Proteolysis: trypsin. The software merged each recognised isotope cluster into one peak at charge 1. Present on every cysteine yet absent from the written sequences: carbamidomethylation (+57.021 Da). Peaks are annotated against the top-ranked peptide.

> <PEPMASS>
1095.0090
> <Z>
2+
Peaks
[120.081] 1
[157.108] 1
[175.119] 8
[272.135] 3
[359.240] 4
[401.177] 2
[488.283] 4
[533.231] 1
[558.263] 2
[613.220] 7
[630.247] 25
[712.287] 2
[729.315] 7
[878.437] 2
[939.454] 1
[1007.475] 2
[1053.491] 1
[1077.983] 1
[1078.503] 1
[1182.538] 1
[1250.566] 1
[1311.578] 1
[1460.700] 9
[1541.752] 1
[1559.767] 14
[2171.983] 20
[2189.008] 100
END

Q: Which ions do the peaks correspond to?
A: 175.119 y1, 359.240 y3, 488.283 y4, 878.437 y7, 1007.475 y8, 1250.566 y10, 1460.700 y12, 1559.767 y13, 272.135 b2, 401.177 b3, 630.247 b5, 729.315 b6, 939.454 b8, 1053.491 b9, 1182.538 b10, 1311.578 b11, 157.108 y1-H2O, 1541.752 y13-H2O, 613.220 b5-NH3, 712.287 b6-NH3, 2189.008 p, 120.081 immonium F

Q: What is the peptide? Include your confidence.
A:
* RDENDVPINEENFEEAIR 99%

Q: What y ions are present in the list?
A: y1, y3, y4, y7, y8, y10, y12 and y13.

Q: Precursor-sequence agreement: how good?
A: The calculated value is m/z 1095.0089, and the resulting error is +0.1 ppm.

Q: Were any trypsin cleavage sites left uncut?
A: 1 missed, following R1.